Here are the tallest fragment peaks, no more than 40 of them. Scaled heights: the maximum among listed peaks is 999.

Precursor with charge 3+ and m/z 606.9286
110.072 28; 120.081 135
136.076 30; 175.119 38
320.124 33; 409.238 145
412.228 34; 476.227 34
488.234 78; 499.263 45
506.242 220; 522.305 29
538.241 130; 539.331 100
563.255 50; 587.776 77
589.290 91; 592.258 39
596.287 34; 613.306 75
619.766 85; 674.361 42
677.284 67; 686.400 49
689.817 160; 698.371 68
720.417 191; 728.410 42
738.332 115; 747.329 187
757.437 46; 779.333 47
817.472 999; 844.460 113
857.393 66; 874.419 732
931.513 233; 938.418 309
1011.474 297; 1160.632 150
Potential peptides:
1. GGFDGFYHGGFNSGPM[+15.9949]R (fairly high, 90%)
Mods: oxidation on M16; Elemental formula: C81H107N23O24S; Calculated monoisotopic mass: 1817.7580 Da; Intensity explained: 47%; Cleavages seen: 7 of 16; Organism: Toxoplasma gondii; Residues whose order the peaks leave open: G1-F3, D4-F6, G9-N12, G14-M16
Fragment assignments: immonium H at 110.072 | immonium F at 120.081 | immonium Y at 136.076 | y1 at 175.119 | y4-CH4SO at 412.228 | y4 at 476.227 | y5-CH4SO at 499.263 | y10-CH4SO(2+) at 506.242 | y10(2+) at 538.241 | y5 at 563.255 | y11-CH4SO(2+) at 587.776 | y6-CH4SO at 613.306 | y11(2+) at 619.766 | y14-CH4SO(2+) at 747.329 | y14(2+) at 779.333 | y9-CH4SO at 874.419 | y9 at 938.418 | y10-CH4SO at 1011.474

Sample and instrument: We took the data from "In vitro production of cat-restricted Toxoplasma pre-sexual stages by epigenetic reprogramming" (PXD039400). The study's record names Homo sapiens and Toxoplasma gondii RH. Sample details: strain: RH AP2XII-1 mAID / AP2XI-2 mAID; material: infected human foreskin fibroblast cells; genotype: AP2XII-1 and AP2XI-2 conditional double knockdown (auxin-inducible degron); treatment: indole-3-acetic acid (AP2 depletion); time: 48 h; medium: DMEM with 10% fetal bovine serum. The proteins were cleaved with trypsin. Instrument of acquisition: Q Exactive HF.